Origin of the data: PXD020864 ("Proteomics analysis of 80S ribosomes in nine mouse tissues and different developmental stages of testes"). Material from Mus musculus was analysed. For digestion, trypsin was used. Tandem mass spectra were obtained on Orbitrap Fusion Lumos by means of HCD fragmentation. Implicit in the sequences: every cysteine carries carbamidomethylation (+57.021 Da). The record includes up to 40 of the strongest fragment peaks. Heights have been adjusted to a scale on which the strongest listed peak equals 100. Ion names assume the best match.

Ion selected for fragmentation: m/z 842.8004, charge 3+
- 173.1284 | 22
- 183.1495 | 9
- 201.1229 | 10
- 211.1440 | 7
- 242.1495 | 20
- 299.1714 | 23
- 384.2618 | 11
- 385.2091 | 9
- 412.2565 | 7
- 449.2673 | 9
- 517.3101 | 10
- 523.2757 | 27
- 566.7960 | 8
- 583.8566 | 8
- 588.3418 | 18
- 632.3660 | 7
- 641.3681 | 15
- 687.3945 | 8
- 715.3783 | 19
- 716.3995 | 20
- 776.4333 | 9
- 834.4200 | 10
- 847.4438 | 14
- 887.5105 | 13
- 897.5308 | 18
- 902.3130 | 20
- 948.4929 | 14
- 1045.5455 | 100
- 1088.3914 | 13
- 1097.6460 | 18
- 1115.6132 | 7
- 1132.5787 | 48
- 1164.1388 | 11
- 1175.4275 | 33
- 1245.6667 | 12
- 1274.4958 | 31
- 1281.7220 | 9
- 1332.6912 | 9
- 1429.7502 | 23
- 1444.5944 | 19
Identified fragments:
mz,ion
517.3101,y(5)
588.3418,y(6) +A
716.3995,y(7) +Q
847.4438,y(8) +M
948.4929,y(9) +T
1045.5455,y(10) +P
523.2757,y(10)^2+
1132.5787,y(11) +S
566.7960,y(11)^2+
1245.6667,y(12) +L
1332.6912,y(13) +S
1429.7502,y(14) +P
715.3783,y(14)^2+
201.1229,b(2) +SL
887.5105,b(8)
1097.6460,b(10) +PL
1281.7220,b(12) +PS
641.3681,b(12)^2+
632.3660,b(12)-18^2+
173.1284,a(2)
183.1495,internal LP-28
211.1440,internal LP
385.2091,internal PSLS
687.3945,internal PPHQKV
Peptide candidates:
1. SLPPHQKVPLPSLSPTMQAGTIAR | very strong, 99%
Chemical formula: C112H188N32O32S
Calculated mass: 2525.3788 Da
Precursor error: +0.2 ppm
Intensity explained: 64%
Cleavages seen: 12 of 23
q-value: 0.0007
Species: Mus musculus
Peptide ends: one end was not made by the enzyme
Order taken from the database: S1-L2, P3-V8, P9-L10, G20-R24